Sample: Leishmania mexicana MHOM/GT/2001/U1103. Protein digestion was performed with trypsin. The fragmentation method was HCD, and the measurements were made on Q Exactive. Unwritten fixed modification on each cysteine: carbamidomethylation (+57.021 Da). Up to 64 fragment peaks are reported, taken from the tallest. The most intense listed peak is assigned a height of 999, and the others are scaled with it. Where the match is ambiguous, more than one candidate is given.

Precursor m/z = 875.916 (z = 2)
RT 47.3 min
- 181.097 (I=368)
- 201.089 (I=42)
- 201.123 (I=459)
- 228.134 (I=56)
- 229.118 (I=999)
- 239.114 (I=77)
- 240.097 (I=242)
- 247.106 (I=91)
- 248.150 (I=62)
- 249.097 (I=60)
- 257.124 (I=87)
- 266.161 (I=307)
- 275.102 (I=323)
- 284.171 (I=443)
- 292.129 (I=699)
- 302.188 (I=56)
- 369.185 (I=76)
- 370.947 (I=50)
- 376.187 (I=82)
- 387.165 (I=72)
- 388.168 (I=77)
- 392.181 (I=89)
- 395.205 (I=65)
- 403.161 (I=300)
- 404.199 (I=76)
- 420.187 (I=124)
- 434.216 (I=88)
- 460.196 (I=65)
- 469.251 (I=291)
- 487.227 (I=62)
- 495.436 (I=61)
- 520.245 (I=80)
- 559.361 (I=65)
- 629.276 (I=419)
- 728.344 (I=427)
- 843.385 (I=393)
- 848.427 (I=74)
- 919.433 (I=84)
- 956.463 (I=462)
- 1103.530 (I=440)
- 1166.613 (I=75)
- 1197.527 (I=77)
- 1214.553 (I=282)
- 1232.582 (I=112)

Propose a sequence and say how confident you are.
1) VEYQQFLDVCGQHK (confidence 0.99)

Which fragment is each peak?
201.123 a2 | 229.118 b2 | 257.124 int QQ | 266.161 y2-H2O | 284.171 y2 | 292.129 int YQ | 376.187 int FLD | 392.181 b3 | 395.205 y3-NH3 | 420.187 int YQQ | 469.251 y4 | 520.245 b4 | 629.276 y5 | 728.344 y6 | 843.385 y7 | 956.463 y8 | 1103.530 y9 | 1214.553 y10-NH3

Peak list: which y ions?
y2, y4, y5, y6, y7, y8 and y9.

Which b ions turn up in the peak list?
b2, b3 and b4.

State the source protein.
Paraflagellar rod protein 2C (LMXM_16_1430, E9AQV6), residues 445 to 458.

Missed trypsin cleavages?
Count: 0.